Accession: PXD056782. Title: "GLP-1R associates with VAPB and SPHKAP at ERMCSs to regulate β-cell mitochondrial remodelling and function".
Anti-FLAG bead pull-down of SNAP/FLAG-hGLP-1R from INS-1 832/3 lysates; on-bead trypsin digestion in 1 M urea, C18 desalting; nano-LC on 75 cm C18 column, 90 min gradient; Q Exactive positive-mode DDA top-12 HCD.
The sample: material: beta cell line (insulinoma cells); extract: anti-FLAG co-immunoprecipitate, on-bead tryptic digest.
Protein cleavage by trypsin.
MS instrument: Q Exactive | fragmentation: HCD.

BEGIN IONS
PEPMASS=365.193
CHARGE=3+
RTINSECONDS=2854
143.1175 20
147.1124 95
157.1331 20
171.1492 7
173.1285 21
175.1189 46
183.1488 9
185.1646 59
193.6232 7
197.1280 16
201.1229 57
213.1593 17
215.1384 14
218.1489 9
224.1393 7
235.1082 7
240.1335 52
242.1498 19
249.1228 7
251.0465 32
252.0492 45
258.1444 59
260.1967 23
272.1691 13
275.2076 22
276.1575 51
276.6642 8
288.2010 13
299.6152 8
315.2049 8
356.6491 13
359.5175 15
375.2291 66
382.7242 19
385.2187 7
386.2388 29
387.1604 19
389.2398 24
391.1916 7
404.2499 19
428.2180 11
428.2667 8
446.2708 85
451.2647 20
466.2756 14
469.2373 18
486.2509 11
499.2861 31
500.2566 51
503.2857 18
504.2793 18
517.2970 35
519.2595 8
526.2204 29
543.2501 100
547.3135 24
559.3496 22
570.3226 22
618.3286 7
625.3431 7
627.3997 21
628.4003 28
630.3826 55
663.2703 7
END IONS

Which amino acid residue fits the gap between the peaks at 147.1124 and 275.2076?
A difference of 128.0952 is observed; it matches lysine (K), residue mass 128.0950.

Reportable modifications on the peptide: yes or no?
Yes, it bears carbamylation on the N-terminus.

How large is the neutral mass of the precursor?
That works out to 1092.557 Da: (m/z − 1.00728) × 3.

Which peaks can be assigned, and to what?
mz,ion
147.1124,y1
275.2076,y2
404.2499,y3
276.1575,y4(2+)
391.1916,y6(2+)
469.2373,y7(2+)
428.2180,b3
543.2501,b4
386.2388,y3-18
193.6232,y3-18(2+)
526.2204,b4-17
359.5175,precursor-17(3+)
387.1604,internal RDD

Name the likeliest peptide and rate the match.
- (+43.01)-LRDDFEKK [0.85]

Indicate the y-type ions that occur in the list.
y1, y2, y3, y4, y6 and y7.